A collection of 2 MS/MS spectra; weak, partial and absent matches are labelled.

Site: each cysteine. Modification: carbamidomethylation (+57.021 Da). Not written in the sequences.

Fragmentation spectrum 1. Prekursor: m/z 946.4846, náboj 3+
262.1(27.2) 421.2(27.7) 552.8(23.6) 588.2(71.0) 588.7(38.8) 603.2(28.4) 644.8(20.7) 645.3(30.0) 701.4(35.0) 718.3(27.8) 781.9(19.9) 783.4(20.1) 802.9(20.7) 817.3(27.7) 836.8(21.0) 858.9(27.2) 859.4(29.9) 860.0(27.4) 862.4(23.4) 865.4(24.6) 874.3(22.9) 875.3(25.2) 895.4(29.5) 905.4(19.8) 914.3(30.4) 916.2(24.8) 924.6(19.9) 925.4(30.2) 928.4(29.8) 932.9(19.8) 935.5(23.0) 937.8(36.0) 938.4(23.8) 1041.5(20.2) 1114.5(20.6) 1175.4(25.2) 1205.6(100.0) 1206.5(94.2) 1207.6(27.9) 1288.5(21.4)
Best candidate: NM(+15.99)ITGASQADVALIMVPADGNFTTAIAK at M+1 (confidence 0.90)
Modified residues: oxidation on M2; Cleavages seen: 6 of 27; Order not fixed by the main ion series: N1-M2, I3-V11, M15-V16, P17-G20, N21-K28
Fragment assignments:
m/z 262.1: b2
m/z 552.8: b11²⁺
m/z 588.2: b12²⁺
m/z 603.2: y12²⁺
m/z 701.4: b14²⁺
m/z 718.3: y14²⁺
m/z 862.4: a9
m/z 865.4: y8
m/z 905.4: y9-NH3
m/z 1175.4: b12
m/z 1205.6: y12
m/z 1206.5: y12 13C
m/z 1288.5: b13 or y26²⁺

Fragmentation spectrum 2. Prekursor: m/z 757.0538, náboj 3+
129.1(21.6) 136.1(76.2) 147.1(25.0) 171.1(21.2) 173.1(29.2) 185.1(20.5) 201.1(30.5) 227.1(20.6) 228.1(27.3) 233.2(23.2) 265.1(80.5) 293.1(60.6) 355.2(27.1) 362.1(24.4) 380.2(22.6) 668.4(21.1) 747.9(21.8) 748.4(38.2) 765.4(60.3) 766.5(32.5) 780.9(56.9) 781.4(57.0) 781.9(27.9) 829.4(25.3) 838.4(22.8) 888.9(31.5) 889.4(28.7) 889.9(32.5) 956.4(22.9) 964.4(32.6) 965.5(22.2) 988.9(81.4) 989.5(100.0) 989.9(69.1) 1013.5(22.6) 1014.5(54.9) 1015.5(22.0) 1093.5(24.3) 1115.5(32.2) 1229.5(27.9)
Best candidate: unidentified

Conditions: enzyme=trypsin. Source instrument: Orbitrap Fusion. The fragment scans are low resolution (about ±0.5 m/z).